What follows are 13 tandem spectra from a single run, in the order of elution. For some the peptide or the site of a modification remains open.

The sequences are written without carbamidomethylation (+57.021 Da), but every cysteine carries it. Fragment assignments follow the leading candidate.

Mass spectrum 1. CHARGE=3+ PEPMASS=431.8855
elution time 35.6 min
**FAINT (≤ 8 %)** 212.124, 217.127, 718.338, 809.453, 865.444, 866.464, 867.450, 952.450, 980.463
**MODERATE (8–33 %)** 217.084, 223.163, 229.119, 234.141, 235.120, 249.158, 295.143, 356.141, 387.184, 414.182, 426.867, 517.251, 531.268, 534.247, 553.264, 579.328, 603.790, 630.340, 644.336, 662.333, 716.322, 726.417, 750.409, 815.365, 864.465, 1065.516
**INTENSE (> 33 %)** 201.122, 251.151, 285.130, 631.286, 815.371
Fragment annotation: y4 = 534.247, y5 +P = 631.286, y6 +S = 718.338, y7 +P = 815.371, y8 +H = 952.450, y9 +L = 1065.516, b2 +DL = 229.119, y3-H2O = 387.184, a2 = 201.122
Peptide: DLLHPSPEEEK
Confidence: leaning, 70%

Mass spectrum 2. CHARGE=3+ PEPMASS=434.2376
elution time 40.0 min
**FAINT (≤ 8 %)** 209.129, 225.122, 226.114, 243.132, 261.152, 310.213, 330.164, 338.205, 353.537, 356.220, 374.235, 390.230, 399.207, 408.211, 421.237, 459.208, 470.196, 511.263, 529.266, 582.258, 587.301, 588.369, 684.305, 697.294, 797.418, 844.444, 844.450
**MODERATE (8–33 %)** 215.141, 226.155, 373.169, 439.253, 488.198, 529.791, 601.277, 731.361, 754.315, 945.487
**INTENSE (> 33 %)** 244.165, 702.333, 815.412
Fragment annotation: y2 +PK = 244.165, y6 = 731.361, y7 +L = 844.444, y8 +T = 945.487, y9(2+) +L = 529.791, b2 +EL = 243.132, b3 +L = 356.220, b9(2+) = 529.266, y2-H2O = 226.155, b2-H2O = 225.122, b3-H2O = 338.205, b4-H2O = 439.253, a2 = 215.141, internal-TLD = 330.164, internal-DEK = 373.169, internal-TLDE = 459.208, internal-DEKD = 488.198
Peptide: ELLTLDEKDPK
Confidence: confident, 99%

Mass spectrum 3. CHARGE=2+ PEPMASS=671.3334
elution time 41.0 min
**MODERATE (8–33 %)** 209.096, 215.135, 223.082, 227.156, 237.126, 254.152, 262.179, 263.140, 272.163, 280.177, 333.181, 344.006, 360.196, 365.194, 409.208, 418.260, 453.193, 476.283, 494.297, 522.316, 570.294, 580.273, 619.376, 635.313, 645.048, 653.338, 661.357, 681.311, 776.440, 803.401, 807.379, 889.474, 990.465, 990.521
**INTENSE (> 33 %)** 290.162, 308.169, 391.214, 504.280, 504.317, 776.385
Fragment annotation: y3 +GQR = 360.196, y6 +VTT = 661.357, y7 +D = 776.385, y8 +L = 889.474, y9 +T = 990.521, b4 = 453.193, b6 +LD = 681.311
Peptide: TSYTLDVTTGQR
Confidence: fairly confident, 90%

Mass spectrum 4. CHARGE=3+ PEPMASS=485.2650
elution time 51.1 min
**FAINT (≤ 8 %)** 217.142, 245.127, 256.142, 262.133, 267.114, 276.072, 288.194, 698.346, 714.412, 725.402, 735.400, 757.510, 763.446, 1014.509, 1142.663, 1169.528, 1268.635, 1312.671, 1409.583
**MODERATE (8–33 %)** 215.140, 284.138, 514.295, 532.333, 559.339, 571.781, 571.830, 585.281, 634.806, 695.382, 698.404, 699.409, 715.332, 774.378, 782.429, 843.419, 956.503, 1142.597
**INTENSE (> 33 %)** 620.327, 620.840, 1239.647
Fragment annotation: y7 = 843.419, y8 +L = 956.503, y9 +W = 1142.597, y10 +P = 1239.647, y10(2+) = 620.327, b2 +TI = 215.140
Peptide: TIPWLENRAPEK
Confidence: fairly confident, 90%

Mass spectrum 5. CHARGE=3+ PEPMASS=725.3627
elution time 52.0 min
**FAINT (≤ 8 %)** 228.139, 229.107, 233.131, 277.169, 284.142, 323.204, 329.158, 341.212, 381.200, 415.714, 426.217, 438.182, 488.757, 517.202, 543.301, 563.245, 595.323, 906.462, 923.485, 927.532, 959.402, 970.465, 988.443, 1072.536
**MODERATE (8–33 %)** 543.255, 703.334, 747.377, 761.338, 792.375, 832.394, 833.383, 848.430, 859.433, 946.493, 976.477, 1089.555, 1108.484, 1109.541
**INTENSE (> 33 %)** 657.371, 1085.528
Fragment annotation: y6 = 703.334, y8 +GV = 859.433, y10 +PE = 1085.528, y10(2+) = 543.255, b7 = 747.377, b8 +T = 848.430, b9 +Q = 976.477, b10 +I = 1089.555, y9-H2O = 970.465, b8-H2O(2+) = 415.714, b10-NH3 = 1072.536
Peptide: AIGKDDFTQIPEGVNGVEER
Confidence: fairly confident, 90%

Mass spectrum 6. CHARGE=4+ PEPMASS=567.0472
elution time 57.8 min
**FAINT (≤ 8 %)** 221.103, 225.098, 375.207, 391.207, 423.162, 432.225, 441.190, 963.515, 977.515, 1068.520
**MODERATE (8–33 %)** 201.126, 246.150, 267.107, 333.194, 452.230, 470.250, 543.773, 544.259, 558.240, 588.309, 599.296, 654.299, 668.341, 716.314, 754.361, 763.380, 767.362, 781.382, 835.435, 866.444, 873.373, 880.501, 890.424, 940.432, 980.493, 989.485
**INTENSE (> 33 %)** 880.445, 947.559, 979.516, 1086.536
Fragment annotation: y2 +WK = 333.194, y3 +H = 470.250, y4 +E = 599.296, y6 +YQ = 890.424, y7 +V = 989.485, y8 +P = 1086.536, y8(2+) = 543.773, b2 +SI = 201.126, y6-NH3 = 873.373, y8-H2O = 1068.520
Peptide: SILLNSHTDVVPVYQEHWK
Confidence: fairly confident, 90%

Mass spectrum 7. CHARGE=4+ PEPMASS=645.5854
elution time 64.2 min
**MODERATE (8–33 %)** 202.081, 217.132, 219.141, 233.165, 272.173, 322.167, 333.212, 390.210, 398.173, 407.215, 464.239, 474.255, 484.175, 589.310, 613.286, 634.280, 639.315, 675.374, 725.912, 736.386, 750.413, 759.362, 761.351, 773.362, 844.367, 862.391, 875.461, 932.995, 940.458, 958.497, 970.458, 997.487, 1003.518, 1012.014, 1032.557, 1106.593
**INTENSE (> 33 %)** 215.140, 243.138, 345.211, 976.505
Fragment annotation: y3 +PTK = 345.211, y12(2+) = 725.912, y15(2+) +ALD = 875.461, y16(2+) +D = 932.995, y17(2+) +S = 976.505, y18(2+) +A = 1012.014, b2 +EL = 243.138, y18-NH3(2+) = 1003.518, b10-NH3 = 997.487, a2 = 215.140
Peptide: ELISNASDALDKIRYESLTDPTK
Confidence: fairly confident, 90%

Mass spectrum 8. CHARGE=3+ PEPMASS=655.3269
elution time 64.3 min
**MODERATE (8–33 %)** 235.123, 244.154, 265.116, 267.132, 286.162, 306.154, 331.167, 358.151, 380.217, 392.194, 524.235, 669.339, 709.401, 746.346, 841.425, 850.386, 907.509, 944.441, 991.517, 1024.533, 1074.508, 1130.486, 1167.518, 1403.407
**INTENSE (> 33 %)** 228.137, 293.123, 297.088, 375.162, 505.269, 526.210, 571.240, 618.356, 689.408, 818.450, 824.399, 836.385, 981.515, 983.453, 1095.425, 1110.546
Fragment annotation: y3 +NMK = 392.194, y5 +LL = 618.356, y6 +A = 689.408, y7 +E = 818.450, y8 +Y = 981.515, y9 +E = 1110.546, b6 = 669.339, b9 +GQE = 983.453, b8-H2O = 836.385
Peptide: GNIQQQGQEYEALLNMK
Confidence: fairly confident, 90%

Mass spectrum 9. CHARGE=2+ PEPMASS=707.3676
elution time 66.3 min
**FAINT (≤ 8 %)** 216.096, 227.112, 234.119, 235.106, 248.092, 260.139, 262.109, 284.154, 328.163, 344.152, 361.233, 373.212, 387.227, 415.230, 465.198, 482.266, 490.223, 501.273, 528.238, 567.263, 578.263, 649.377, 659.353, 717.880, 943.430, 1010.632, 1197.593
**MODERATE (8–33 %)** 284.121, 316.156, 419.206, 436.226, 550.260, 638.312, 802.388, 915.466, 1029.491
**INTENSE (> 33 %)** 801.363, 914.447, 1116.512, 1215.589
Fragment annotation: y3 +NFR = 436.226, y4 +M = 567.263, y5 +A = 638.312, y6 +Y = 801.363, y7 +L = 914.447, y8 +D = 1029.491, y9 +S = 1116.512, y10 +V = 1215.589, y3-NH3 = 419.206, y10-H2O = 1197.593, b5-H2O = 482.266, internal-YA = 235.106
Peptide: VVVSDLYAMNFR
Confidence: confident, 99%

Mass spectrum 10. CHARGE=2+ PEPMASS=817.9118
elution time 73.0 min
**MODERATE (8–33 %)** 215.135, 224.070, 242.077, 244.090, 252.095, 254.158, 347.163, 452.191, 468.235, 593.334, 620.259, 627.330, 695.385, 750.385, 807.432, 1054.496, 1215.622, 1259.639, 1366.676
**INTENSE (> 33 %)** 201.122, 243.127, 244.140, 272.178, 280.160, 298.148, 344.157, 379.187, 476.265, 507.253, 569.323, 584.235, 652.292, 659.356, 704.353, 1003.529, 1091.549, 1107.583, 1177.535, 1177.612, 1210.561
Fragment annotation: y4 = 476.265, y8 = 1003.529, y10 +SS = 1177.612, b2 +SI = 201.122
Peptide: SIEQSSWLLDGFPR
Confidence: tentative, 60%

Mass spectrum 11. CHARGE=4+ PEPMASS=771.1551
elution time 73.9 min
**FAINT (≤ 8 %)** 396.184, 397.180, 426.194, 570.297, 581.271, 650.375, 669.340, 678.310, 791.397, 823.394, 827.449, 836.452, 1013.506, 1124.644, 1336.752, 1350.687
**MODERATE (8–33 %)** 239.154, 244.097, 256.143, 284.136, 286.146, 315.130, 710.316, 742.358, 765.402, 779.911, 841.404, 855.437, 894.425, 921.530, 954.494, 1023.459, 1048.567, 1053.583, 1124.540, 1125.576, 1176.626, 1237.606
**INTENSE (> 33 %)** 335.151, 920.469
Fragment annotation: y2 +CR = 335.151, y5 +IFD = 710.316, y7 +PI = 920.469, y8 +K = 1048.567, y9 +Q = 1176.626, y12(2+) +PWV = 779.911, y13(2+) +I = 836.452, b6 = 570.297, b9 +VGE = 855.437, b11 +GT = 1013.506, y13-H2O(2+) = 827.449, b10-H2O = 894.425, internal-QDA = 315.130
Peptide: GVQDAVVGEGTHFLIPWVQKPIIFDCR
Confidence: fairly confident, 90%

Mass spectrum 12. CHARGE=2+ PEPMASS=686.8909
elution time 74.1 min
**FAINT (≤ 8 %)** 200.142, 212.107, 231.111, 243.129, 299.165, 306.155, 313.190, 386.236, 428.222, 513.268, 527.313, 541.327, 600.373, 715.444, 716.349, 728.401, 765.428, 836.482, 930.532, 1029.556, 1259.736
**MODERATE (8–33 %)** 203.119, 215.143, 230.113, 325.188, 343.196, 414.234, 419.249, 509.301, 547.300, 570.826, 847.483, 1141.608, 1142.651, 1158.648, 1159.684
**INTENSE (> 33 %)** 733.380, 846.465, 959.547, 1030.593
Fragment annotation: y2 +MR = 306.155, y3 +L = 419.249, y4 +Q = 547.300, y5 +W = 733.380, y6 +L = 846.465, y7 +L = 959.547, y8 +A = 1030.593, y9 +Q = 1158.648, b2 +LT = 215.143, b3 +Q = 343.196, b4 +A = 414.234, b5 +L = 527.313, y5-NH3 = 716.349, y9-NH3 = 1141.608, b3-H2O = 325.188, b5-H2O = 509.301, internal-TQ = 230.113
Peptide: LTQALLWQLMR
Confidence: confident, 99%

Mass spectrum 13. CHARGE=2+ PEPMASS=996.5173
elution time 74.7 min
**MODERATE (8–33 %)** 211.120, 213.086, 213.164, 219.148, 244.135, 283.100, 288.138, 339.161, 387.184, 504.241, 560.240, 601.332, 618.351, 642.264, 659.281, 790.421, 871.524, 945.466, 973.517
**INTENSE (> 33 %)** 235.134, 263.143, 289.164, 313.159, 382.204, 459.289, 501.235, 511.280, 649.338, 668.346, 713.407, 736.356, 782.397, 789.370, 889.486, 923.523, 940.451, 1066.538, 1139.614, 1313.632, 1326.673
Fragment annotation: y2 +NR = 289.164, y4 +PD = 501.235, y6 +LV = 713.407, y8 +PL = 923.523, y10 +SE = 1139.614, b2 +VY = 263.143, b8 = 940.451, b6-H2O = 649.338
Peptide: VYIGSFWSEPLLVPDNR
Confidence: fairly confident, 90%

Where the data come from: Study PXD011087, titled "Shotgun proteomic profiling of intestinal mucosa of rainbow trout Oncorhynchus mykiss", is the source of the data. The specimen is from Oncorhynchus mykiss. Conditions of this sample: material: posterior intestinal mucosa; treatment: Yersinia ruckeri biotype 1 (CSF007-82) bath exposure; time: 3 days post exposure; extract: FASP tryptic digest. Digested with trypsin. Which instrument? TripleTOF 5600.